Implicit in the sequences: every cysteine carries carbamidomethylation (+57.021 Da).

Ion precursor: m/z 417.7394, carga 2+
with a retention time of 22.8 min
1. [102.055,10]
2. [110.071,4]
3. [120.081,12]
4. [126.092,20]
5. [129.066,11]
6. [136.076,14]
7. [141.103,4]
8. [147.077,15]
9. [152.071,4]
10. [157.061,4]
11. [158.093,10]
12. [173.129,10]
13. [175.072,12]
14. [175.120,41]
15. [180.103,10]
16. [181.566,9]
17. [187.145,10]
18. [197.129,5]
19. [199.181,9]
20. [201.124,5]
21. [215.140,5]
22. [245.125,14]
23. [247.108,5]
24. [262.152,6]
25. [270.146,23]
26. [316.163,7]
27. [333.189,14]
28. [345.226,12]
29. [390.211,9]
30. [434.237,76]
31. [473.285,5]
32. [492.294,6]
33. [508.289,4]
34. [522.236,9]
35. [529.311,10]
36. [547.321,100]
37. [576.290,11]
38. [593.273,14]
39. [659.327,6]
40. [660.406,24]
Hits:
1. SSILTASR 0.99
Modified residues: none; Calculated mass: 833.4607 Da; Error: +4.3 ppm; Explained intensity: 68%; Bond coverage: 6 of 7; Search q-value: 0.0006; Observed mass: 833.464 Da; Order taken from the database: none
Assigned peaks:
| m/z | ion |
|---|---|
| 147.077 | a2 |
| 157.061 | b2-H2O |
| 158.093 | y1-NH3 |
| 173.129 | internal SI-CO |
| 175.072 | b2 |
| 175.120 | y1 |
| 187.145 | internal LT-CO |
| 197.129 | internal LT-H2O |
| 201.124 | internal SI |
| 215.140 | internal LT |
| 245.125 | y2-NH3 |
| 262.152 | y2 |
| 270.146 | b3-H2O |
| 316.163 | y3-NH3 |
| 333.189 | y3 |
| 434.237 | y4 |
| 529.311 | y5-H2O |
| 547.321 | y5 |
| 660.406 | y6 |

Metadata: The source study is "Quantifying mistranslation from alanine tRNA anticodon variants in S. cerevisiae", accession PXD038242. organism=Saccharomyces cerevisiae. Experimental condition: material: cells; medium: medium lacking leucine and uracil. Peptides were produced with trypsin as the protease. The mass spectrometer used was Orbitrap Eclipse, with HCD as the fragmentation method.